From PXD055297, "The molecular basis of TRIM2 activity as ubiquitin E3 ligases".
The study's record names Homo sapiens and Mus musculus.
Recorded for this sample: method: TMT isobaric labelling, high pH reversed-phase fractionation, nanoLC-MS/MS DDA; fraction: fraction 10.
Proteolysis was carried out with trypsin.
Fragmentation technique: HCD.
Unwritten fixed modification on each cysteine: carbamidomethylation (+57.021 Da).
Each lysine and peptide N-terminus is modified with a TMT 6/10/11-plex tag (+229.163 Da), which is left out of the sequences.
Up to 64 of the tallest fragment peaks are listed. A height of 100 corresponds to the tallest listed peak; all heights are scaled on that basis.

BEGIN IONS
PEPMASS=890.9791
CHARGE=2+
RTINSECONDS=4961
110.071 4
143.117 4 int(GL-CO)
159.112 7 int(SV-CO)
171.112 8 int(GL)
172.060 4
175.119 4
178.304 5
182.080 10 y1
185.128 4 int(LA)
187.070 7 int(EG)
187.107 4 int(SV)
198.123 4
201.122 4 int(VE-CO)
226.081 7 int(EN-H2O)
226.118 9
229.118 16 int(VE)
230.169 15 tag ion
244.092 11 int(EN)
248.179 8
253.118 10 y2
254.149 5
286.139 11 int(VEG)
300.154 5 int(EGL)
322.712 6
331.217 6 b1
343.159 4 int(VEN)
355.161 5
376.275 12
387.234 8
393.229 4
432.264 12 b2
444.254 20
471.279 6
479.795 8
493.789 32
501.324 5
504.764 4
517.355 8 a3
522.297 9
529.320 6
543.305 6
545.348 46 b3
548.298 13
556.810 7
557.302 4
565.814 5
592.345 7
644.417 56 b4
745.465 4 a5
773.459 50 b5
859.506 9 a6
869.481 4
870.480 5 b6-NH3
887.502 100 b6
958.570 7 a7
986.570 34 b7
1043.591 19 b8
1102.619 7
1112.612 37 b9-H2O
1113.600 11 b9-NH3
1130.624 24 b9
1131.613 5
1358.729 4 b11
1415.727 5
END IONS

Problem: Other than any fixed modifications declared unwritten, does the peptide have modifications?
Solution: Negative.

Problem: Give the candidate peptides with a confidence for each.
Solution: TTIVENVGSVEGLAY
Estimated confidence: 99%

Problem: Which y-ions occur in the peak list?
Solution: y1 and y2.

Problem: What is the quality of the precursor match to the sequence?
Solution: Expected m/z 890.9801; deviation -1.2 ppm.

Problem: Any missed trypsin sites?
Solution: It has none.

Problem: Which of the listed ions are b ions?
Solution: b1, b2, b3, b4, b5, b6, b7, b8, b9 and b11.